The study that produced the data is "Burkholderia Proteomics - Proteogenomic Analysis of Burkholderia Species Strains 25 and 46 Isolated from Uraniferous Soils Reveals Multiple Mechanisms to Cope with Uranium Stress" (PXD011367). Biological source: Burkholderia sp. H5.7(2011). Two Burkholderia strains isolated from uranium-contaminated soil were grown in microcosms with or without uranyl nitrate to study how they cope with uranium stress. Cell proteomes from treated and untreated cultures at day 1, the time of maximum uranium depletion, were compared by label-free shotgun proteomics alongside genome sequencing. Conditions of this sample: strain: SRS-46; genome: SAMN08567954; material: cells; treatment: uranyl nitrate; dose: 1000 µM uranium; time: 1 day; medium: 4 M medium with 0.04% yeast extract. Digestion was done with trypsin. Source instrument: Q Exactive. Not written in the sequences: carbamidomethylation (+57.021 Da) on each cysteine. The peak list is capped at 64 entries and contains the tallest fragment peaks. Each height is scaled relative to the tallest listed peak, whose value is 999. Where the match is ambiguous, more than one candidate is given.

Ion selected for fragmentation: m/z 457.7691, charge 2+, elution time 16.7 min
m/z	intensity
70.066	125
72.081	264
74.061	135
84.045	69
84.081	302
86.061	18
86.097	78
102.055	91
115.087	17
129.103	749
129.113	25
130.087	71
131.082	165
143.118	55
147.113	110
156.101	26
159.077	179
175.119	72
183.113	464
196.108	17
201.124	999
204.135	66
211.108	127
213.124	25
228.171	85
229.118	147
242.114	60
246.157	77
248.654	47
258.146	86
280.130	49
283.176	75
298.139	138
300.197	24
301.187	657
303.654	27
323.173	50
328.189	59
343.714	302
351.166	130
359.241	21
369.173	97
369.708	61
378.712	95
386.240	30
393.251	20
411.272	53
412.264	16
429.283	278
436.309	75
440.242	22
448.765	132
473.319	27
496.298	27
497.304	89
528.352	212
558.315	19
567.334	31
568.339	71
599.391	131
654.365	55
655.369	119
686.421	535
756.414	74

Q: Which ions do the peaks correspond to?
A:
70.066  immonium P
72.081  immonium V
84.045  immonium E-H2O
84.081  immonium K-NH3
102.055  a1
129.103  y1-H2O
130.087  y1-NH3
147.113  y1
201.124  a2
204.135  y2
211.108  b2-H2O
228.171  internal VK
229.118  b2
258.146  internal VSA
283.176  y3-H2O
298.139  b3-H2O
300.197  y6++
301.187  y3
343.714  y7++
369.173  b4-H2O
386.240  internal SAVK
393.251  y8++
411.272  y4-H2O
429.283  y4
448.765  prec-H2O++
528.352  y5
599.391  y6
686.421  y7

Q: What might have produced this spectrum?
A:
1. EVSAVKPGK | 0.99
Another precursor seems to contribute: GTTSAHLAR, charge 2, m/z 457.25; its peaks: b2 159.077, y1 175.119, y2 246.157, y3 359.241, y4 496.298, y5 567.334, y6 654.365